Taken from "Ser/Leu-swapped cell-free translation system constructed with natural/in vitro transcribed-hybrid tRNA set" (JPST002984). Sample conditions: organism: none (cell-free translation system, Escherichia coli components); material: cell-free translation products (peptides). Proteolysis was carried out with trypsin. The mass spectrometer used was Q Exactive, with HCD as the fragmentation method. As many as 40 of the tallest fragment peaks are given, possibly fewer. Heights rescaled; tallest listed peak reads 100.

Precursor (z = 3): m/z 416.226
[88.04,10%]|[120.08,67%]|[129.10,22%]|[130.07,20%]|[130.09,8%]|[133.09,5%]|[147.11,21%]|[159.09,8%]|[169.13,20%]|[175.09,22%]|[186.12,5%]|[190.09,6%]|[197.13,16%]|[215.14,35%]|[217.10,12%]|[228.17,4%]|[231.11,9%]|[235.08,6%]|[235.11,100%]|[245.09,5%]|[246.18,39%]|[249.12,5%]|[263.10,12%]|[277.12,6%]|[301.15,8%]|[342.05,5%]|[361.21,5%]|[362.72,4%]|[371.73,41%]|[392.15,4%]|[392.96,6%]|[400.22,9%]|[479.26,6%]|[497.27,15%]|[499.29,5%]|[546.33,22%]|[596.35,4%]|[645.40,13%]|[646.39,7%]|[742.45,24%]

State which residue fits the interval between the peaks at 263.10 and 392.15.
The two peaks differ by 129.05; this matches glutamate (E), residue mass 129.04.

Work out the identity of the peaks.
ion	m/z
imm(D)	88.04
imm(F)	120.08
y1-18	129.10
y1-17	130.09
y1	147.11
internal PV-28	169.13
internal GK	186.12
internal PV	197.13
y2-18	228.17
a2	235.11
b2-18	245.09
y2	246.18
b2	263.10
internal GKD	301.15
y3	361.21
y7-18^2	362.72
y7^2	371.73
b3	392.15
internal VGKD	400.22
internal PVGKD	497.27
y5	546.33
y6	645.40
y7	742.45

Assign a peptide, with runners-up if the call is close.
FDELPVGKDVK
Conf.: confident